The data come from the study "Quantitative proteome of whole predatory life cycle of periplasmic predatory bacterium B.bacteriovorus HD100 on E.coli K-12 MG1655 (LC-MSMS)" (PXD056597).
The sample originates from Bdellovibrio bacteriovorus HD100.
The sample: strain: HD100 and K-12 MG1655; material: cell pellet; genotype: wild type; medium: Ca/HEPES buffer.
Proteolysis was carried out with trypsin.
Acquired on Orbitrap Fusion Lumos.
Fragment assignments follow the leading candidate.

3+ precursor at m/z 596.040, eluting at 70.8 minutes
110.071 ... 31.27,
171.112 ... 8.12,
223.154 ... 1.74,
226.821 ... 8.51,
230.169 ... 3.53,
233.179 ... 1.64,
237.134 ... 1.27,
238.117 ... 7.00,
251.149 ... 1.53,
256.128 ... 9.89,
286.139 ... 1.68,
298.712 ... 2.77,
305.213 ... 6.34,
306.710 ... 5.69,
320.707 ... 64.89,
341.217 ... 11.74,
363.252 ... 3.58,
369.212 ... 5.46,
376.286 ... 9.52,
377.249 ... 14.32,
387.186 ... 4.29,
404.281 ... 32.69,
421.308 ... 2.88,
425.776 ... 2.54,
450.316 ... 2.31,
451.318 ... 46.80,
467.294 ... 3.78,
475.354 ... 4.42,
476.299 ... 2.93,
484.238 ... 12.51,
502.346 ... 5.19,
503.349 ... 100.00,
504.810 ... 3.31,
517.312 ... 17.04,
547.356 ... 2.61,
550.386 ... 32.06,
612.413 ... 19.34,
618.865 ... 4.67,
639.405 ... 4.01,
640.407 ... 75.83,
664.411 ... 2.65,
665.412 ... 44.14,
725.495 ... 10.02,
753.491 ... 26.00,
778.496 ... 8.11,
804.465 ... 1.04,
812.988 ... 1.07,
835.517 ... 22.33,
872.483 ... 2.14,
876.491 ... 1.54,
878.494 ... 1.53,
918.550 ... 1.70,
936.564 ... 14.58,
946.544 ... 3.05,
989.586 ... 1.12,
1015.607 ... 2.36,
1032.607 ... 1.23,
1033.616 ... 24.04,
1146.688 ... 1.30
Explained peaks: 451.32 = y1, 550.39 = y2, 665.41 = y3, 778.50 = y4, 835.52 = y5, 936.56 = y6, 1033.62 = y7, 517.31 = y7^2, 404.28 = b1, 503.35 = b2, 640.41 = b3, 320.71 = b3^2, 753.49 = b4, 377.25 = b4^2, 425.78 = b5^2, 476.30 = b6^2, 504.81 = b7^2, 618.87 = b9^2, 918.55 = y6-H2O, 1015.61 = y7-H2O, 467.29 = b6-H2O^2, 376.29 = a1, 475.35 = a2, 612.41 = a3, 725.50 = a4, 171.11 = int GI, 223.15 = int HL-CO, 237.13 = int VH, 238.12 = int PTG-H2O, 251.15 = int HL, 256.13 = int PTG, 286.14 = int GID, 369.21 = int LPTG, 387.19 = int TGID, 484.24 = int PTGID, 110.07 = Imm-H, 305.21 = cleaved tag
Match: [TMTpro]-VVHLPTGIDVK[TMTpro] (moderate); or [TMTpro]-VVHIPTGIDVK[TMTpro] (very low)
Mass alone cannot separate the I and L versions.